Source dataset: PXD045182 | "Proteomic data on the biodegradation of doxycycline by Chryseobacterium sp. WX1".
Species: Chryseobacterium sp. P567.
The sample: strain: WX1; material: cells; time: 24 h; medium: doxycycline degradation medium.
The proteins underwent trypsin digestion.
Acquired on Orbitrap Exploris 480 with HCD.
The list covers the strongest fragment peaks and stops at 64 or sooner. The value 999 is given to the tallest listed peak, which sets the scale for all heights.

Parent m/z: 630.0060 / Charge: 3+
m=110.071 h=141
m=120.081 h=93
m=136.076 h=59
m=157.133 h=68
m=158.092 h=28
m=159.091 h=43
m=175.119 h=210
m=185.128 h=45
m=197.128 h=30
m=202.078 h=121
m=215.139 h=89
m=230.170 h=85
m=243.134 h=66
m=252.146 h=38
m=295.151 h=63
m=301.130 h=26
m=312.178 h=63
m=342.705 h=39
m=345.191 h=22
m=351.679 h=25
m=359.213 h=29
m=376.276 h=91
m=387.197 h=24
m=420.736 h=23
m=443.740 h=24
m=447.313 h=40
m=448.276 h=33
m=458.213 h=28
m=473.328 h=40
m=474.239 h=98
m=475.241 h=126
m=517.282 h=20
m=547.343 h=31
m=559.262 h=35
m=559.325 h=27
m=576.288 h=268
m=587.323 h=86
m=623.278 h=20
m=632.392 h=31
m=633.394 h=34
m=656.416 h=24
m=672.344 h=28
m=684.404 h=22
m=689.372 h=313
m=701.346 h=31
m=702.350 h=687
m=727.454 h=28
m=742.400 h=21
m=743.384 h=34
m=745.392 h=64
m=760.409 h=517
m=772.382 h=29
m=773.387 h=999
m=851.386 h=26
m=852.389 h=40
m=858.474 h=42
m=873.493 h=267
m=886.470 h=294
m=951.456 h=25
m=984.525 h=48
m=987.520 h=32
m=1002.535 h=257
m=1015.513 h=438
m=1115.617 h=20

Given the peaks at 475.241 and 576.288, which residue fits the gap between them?
It works out to 101.047, which fits threonine (T) (residue mass 101.048).

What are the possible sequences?
[+229.1629]-EDLDAIEIALTYHR
Est. probability: 0.99

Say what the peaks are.
ion	m/z
y(1)	175.119
y(2)	312.178
y(3)	475.241
y(4)	576.288
y(5)	689.372
y(5)^2	345.191
y(6)	760.409
y(7)	873.493
y(8)	1002.535
y(9)	1115.617
b(1)	359.213
b(2)	474.239
b(3)	587.323
b(4)	702.350
b(5)	773.387
b(6)	886.470
b(7)	1015.513
y(1)-NH3	158.092
y(2)-NH3	295.151
y(3)-NH3	458.213
y(4)-NH3	559.262
y(5)-NH3	672.344
y(6)-H2O	742.400
y(6)-NH3	743.384
y(8)-H2O	984.525
a(3)	559.325
a(5)	745.392
a(6)	858.474
a(7)	987.520
int AI-CO	157.133
int AI	185.128
int LT-H2O	197.128
int LT	215.139
int IE	243.134
int YH	301.130
H immonium	110.071
Y immonium	136.076
cleaved tag	230.170